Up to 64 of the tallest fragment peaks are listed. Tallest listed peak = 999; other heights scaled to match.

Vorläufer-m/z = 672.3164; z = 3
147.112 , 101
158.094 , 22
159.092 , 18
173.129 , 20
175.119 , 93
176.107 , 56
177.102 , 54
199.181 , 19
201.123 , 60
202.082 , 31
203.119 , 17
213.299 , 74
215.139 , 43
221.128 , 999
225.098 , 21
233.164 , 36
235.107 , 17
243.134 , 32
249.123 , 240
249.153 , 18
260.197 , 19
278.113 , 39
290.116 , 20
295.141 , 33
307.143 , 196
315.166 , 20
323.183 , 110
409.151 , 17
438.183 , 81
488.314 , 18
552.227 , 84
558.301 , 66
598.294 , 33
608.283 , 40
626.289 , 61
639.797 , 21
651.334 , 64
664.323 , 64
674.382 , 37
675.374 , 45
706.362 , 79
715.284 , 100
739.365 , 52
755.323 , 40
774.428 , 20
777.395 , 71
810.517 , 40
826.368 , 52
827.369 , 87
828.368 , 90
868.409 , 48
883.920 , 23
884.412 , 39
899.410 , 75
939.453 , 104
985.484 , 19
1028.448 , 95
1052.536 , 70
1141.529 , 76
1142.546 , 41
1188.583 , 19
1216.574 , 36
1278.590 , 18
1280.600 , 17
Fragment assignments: [(147.112, "y1+"), (307.143, "y2+"), (438.183, "y3+"), (552.227, "y4+"), (715.284, "y5+"), (828.368, "y6+"), (899.410, "y7+"), (1028.448, "y8+"), (1141.529, "y9+"), (1278.590, "y10+"), (639.797, "y10++"), (827.369, "y14++"), (883.920, "y15++"), (249.123, "b2+"), (290.116, "y2-NH3+"), (221.128, "a2+"), (173.129, "int LS-CO"), (201.123, "int LS"), (202.082, "int SN"), (215.139, "int LE-CO"), (225.098, "int SH"), (243.134, "int LE"), (278.113, "int YN"), (315.166, "int LSN"), (409.151, "int YNM")]
Proposed sequence: TFLSNSSHLEAIYNMC(cam)K
Est. probability: 0.99
Elemental formula: C87H135N23O28S2
Error: -0.7 ppm
Explained intensity: 60%
Cleavages seen: 12 of 16
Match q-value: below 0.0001
Source protein: Importin N-terminal domain-containing protein (DPMN_100118, A0A9D4LGQ8)
Species: Dreissena polymorpha
Residues the ladder does not order: T1-F2, S4-S7

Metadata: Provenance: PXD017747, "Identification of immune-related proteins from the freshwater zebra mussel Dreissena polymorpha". The origin of the sample is Dreissena polymorpha. Enzyme used for proteolysis: trypsin. Acquisition instrument: Q Exactive HF.